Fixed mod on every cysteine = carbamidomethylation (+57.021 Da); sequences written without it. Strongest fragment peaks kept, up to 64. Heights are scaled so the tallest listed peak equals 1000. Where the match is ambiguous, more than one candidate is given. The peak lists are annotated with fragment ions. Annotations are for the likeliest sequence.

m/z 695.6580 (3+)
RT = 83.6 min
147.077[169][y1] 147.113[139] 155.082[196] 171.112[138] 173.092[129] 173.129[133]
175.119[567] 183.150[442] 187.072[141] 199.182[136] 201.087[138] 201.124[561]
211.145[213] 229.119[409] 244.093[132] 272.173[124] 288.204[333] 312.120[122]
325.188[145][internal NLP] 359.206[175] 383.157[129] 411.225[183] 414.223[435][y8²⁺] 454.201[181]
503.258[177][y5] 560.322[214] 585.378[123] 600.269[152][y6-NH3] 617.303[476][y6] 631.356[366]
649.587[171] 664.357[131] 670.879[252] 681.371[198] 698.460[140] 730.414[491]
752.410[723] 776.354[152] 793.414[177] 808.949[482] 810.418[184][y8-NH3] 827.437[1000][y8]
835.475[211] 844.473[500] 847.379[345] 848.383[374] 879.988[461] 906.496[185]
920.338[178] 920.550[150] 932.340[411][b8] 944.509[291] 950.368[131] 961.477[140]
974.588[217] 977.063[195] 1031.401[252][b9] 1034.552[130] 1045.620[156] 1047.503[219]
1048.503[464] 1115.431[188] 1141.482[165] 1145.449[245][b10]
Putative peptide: AFLASPEYVNLPINGNGKQ + an iron(III) ion in place of three protons (+52.911 Da) (site open)
Reliability: 0.40
Neutral mass: 2083.952 Da

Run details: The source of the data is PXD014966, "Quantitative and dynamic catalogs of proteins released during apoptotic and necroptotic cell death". Organism of origin: Homo sapiens. Sample conditions: treatment: vehicle (DMSO); time: 7 h; method: label-free. Peptides were produced with trypsin as the protease. Fragmented using HCD.